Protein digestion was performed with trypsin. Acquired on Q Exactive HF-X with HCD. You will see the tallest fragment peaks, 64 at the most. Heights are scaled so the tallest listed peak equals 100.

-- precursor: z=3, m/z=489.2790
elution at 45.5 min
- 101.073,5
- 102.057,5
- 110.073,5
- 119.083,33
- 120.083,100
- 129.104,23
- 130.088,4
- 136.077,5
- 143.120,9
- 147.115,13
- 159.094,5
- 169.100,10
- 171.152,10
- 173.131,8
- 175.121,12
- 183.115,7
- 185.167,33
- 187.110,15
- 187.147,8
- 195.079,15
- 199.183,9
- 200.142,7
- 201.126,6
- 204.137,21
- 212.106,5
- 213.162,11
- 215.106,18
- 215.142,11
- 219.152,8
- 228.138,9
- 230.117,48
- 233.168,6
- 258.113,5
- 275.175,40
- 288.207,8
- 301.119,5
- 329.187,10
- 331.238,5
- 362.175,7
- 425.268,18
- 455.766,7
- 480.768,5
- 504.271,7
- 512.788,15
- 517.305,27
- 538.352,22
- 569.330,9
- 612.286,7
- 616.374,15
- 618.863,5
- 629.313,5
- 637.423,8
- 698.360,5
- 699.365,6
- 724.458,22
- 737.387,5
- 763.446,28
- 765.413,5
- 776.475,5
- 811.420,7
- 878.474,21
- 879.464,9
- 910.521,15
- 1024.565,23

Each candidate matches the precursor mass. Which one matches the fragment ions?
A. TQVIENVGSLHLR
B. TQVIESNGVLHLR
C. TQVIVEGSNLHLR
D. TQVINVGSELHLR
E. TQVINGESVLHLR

Chosen: E (TQVINGESVLHLR).

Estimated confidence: 90%
Assigned peaks: 101.073: Imm-Q; 102.057: Imm-E; 110.073: Imm-H; 175.121: y1+; 212.106: b2-H2O+; 230.117: b2+; 288.207: y2+; 301.119: NGE internal; 329.187: b3+; 425.268: y3+; 455.766: y8++; 504.271: y9-NH3++; 512.788: y9++; 538.352: y4+; 569.330: y10++; 618.863: y11++; 637.423: y5+; 724.458: y6+; 910.521: y8+; 1024.565: y9+